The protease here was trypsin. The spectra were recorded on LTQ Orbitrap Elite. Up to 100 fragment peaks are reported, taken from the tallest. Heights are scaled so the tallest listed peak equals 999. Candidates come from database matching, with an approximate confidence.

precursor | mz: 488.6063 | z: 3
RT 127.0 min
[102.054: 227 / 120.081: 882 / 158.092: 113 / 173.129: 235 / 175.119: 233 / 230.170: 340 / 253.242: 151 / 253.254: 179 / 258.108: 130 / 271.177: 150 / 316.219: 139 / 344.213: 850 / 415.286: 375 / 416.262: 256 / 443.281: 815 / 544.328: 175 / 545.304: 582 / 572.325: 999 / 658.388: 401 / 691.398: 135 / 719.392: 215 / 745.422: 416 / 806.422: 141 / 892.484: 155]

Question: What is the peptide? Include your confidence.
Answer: (tmt)-NVEFSIEQLR
Chance of being right: 99%
Other candidates: none close

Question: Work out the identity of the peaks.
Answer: 102.05 = immonium E, 120.08 = immonium F, 158.09 = y1-NH3, 175.12 = y1, 230.17 = cleaved tag, 258.11 = internal-EQ, 271.18 = y2-NH3, 316.22 = a1, 344.21 = b1, 415.29 = a2, 416.26 = y3, 443.28 = b2, 544.33 = a3, 545.30 = y4, 572.33 = b3, 658.39 = y5, 691.40 = a4, 719.39 = b4, 745.42 = y6, 806.42 = b5, 892.48 = y7